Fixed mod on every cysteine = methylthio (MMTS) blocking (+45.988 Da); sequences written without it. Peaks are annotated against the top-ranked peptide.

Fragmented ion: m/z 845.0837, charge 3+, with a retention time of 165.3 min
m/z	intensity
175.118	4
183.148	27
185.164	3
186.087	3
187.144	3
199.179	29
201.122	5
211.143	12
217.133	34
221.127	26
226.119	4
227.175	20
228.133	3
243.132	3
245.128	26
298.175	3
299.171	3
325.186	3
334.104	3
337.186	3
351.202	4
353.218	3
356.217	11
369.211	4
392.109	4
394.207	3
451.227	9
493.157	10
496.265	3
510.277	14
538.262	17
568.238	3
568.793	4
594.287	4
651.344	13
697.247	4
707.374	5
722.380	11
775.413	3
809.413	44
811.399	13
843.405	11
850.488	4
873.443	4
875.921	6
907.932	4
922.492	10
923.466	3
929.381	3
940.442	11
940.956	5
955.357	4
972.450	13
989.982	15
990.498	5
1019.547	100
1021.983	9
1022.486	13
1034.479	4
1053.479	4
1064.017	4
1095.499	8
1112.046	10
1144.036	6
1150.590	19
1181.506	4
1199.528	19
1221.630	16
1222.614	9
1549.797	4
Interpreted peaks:
183.148: int PI-CO
199.179: a2
201.122: int IS
211.143: int PI
226.119: y4++
227.175: b2
243.132: int IE
298.175: int PIS
337.186: y2
356.217: b3
369.211: int PISA
392.109: int DEM(+15.99)
394.207: y3
451.227: y4
493.157: int TDEM(+15.99)
510.277: y10++
538.262: y5
651.344: y6
707.374: b6
722.380: y7
809.413: y8
922.492: y9
1019.547: y10
1034.479: b9-H2O
1150.590: y11
1181.506: b10-H2O
1199.528: b10
1221.630: y12
Match: LIEFGFTDEM(+15.99)IAMPISALSGGW(+3.99)K
Chance of being right: 90%
Chemical formula: C115H177N25O35S2
Calculated monoisotopic mass: 2532.2280 Da
Mass error: +0.5 ppm
Share of listed intensity explained: 58%
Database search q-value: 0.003
Protein match: Elongation factor 3A (YEF3, P16521)
Organism: Saccharomyces cerevisiae
Measured neutral mass: 2532.229 Da
Residues whose order the peaks leave open: F4-F6, T7-M10, W22-K23

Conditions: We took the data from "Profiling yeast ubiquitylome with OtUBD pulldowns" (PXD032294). The biological material was derived from Saccharomyces cerevisiae. Sample conditions: material: whole cell lysate, affinity pulldown eluate; medium: YPD; time: mid-exponential phase. Proteolysis was carried out with trypsin. Spectra were acquired on Q Exactive.